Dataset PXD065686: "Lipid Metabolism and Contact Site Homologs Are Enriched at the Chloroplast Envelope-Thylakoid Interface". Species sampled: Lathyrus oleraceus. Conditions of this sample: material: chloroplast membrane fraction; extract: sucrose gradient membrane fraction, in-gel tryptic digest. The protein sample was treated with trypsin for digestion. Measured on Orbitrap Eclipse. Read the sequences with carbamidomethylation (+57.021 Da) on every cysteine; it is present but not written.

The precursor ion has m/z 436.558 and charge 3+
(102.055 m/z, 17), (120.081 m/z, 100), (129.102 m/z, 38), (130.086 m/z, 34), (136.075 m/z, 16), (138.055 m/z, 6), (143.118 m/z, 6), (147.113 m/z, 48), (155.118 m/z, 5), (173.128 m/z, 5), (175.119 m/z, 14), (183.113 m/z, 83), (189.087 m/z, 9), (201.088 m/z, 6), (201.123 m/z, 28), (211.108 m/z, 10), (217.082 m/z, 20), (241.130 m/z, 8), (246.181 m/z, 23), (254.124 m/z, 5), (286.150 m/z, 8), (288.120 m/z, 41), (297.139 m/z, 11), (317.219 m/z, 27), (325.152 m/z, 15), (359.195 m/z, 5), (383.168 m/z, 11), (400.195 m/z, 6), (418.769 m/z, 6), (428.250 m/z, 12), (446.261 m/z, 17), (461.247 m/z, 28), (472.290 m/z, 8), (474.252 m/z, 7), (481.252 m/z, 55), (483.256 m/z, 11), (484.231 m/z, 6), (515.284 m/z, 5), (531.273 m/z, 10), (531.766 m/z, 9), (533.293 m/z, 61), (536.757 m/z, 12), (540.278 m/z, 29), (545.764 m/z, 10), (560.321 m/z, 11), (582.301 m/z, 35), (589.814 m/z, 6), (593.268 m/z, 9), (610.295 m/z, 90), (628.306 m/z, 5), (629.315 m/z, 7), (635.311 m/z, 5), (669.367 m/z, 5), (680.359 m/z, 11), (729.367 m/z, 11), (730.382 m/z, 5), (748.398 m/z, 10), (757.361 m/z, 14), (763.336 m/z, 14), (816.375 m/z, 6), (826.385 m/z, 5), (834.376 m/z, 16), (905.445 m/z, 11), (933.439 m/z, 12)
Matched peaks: a1 at 102.06 | F immonium at 120.08 | y1-18 at 129.10 | y1-17 at 130.09 | y1 at 147.11 | int(SE-28) at 189.09 | int(EA) at 201.09 | a2 at 201.12 | b2-18 at 211.11 | int(SE) at 217.08 | b4-18^2 at 241.13 | y2 at 246.18 | int(RE) at 286.15 | int(SEA) at 288.12 | y3 at 317.22 | b3-18 at 325.15 | int(NRE) at 400.20 | y4-18 at 428.25 | y4 at 446.26 | y8-18^2 at 474.25 | b4-18 at 481.25 | y8^2 at 483.26 | y5-18 at 515.28 | y9-18^2 at 531.27 | y9-17^2 at 531.77 | y5 at 533.29 | y9^2 at 540.28 | y10^2 at 589.81 | b5-18 at 610.30 | b5 at 628.31 | y6 at 680.36 | b6-18 at 757.36
Proposed peptides:
- EVNREFSEAVK: 99%
PTMs: none; Monoisotopic mass: 1306.6517 Da; Intensity explained: 66%; Precursor neutral mass: 1306.652 Da; Order not shown by the fragments: R4-E5